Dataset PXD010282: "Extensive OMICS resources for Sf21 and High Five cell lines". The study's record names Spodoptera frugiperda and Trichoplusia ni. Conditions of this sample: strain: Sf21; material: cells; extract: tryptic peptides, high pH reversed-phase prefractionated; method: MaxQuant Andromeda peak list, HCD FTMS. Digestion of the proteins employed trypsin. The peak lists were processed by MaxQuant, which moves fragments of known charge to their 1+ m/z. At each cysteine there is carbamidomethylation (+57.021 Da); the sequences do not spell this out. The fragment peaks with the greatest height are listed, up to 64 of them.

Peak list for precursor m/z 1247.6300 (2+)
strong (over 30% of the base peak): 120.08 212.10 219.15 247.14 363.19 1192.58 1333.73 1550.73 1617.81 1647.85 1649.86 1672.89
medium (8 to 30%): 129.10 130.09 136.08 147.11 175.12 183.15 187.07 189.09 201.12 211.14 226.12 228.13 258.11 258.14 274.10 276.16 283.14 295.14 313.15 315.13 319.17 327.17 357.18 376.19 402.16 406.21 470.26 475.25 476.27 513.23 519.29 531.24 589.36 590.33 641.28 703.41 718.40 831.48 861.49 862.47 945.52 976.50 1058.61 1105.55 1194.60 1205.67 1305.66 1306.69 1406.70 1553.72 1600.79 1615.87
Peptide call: GVTSGEQYGPGQGAFLNIELISEK 99%
Precursor error: +2.7 ppm; Neutral mass: 2493.245 Da; Order not shown by the fragments: G1-T3, S4-E6, Q7-Y8, P10-Q12, G13-A14
Identified fragments: 120.08 (Imm-F) | 129.10 (a(2)) | 130.09 (y(1)-NH3) | 136.08 (Imm-Y) | 147.11 (y(1)) | 212.10 (GPG internal) | 258.14 (b(3)) | 274.10 (SGE internal) | 276.16 (y(2)) | 283.14 (PGQ internal) | 315.13 (GEQ internal) | 327.17 (b(4)-H2O) | 357.18 (NIE internal) | 363.19 (y(3)) | 402.16 (SGEQ internal) | 470.26 (LNIE internal) | 476.27 (y(4)) | 513.23 (b(6)-H2O) | 531.24 (b(6)) | 589.36 (y(5)) | 718.40 (y(6)) | 831.48 (y(7)) | 945.52 (y(8)) | 1058.61 (y(9)) | 1205.67 (y(10)) | 1333.73 (y(12)) | 1615.87 (y(15)) | 1672.89 (y(16))